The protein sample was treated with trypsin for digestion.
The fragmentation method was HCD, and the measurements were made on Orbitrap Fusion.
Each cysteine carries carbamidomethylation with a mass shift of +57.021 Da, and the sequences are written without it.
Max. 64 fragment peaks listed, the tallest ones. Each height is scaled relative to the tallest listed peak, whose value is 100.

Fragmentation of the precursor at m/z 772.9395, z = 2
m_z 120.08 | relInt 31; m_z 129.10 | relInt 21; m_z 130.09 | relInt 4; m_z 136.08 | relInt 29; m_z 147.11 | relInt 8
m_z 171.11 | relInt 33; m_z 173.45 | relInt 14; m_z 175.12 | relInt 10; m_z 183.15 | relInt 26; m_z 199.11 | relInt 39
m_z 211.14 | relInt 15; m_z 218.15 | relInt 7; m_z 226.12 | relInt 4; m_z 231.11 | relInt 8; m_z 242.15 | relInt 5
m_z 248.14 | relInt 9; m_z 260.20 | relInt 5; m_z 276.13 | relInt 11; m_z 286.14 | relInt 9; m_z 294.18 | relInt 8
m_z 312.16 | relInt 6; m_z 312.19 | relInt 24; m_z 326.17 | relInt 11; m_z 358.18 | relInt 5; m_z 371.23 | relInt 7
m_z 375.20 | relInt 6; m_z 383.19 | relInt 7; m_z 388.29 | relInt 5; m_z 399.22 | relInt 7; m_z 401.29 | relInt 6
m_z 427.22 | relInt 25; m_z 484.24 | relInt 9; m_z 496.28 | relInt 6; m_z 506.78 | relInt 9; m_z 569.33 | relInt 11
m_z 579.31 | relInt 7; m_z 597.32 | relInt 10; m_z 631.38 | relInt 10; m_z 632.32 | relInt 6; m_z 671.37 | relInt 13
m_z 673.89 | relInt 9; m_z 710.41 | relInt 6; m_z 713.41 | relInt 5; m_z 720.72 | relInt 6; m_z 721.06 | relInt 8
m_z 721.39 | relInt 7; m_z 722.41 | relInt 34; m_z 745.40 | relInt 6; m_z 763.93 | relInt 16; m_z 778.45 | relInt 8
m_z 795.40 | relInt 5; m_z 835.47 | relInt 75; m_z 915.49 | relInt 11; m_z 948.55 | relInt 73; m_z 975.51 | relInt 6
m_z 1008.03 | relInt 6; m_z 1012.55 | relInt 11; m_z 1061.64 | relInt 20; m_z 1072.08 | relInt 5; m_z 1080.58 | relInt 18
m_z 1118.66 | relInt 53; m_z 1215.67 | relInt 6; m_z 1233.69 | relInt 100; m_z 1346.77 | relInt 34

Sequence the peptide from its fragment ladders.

The precursor at m/z 772.9395, charge 2+, has a neutral mass of 1543.864 Da.

y ions in order from the C-terminus, measured from water plus a proton (19.018):
y1 175.12: +156.10 = R
y3 401.29: +226.17 = perhaps L/I + L/I
y5 631.38: +230.09 = tentatively E + T, or M + V, order unknown
y6 778.45: +147.07 = F
y7 835.47: +57.02 = G
y8 948.55: +113.08 = L/I
y9 1061.64: +113.09 = L/I
y10 1118.66: +57.02 = G
y11 1233.69: +115.03 = perhaps D
y12 1346.77: +113.08 = L/I
Gap from the last y ion to MH+: 198.10 = tentatively P + T, order unknown

The b ladder begins at 1.007 (a proton) and is read from the N-terminus:
b2 199.11: +198.10 = tentatively P + T, order unknown
b3 312.19: +113.08 = L/I
b4 427.22: +115.03 = perhaps D
b5 484.24: +57.02 = G
b6 597.32: +113.08 = L/I
b7 710.41: +113.09 = L/I

These singly charged ions give only part of the sequence: <198.10>L<115.03>GLLGF<230.09><226.17>R. Read L as L or I.

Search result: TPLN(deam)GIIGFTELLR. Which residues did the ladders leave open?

TP accounts for the 198.10 gap (calc. 198.100).
N(deam) accounts for the 115.03 gap (calc. 115.027).
TE accounts for the 230.09 gap (calc. 230.090).
LL accounts for the 226.17 gap (calc. 226.168).
The whole peptide comes to 1543.861 Da, against 1543.864 measured.

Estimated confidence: confident
Labelled peaks: imm(F) 120.08 | a2 171.11 | y1 175.12 | int(PL-28) 183.15 | b2 199.11 | int(PL) 211.14 | int(LN(deam)G) 286.14 | b3-18 294.18 | b3 312.19 | int(PLN(deam)) 326.17 | int(PLN(deam)G) 383.19 | a4 399.22 | y3 401.29 | b4 427.22 | b5 484.24 | int(PLN(deam)GI) 496.28 | a6 569.33 | b6-18 579.31 | b6 597.32 | y5 631.38 | y12(2+) 673.89 | b7 710.41 | y13-18(2+) 713.41 | y13(2+) 722.41 | p-18(2+) 763.93 | y6 778.45 | y7 835.47 | y8 948.55 | y9 1061.64 | y10 1118.66 | y11-18 1215.67 | y11 1233.69 | y12 1346.77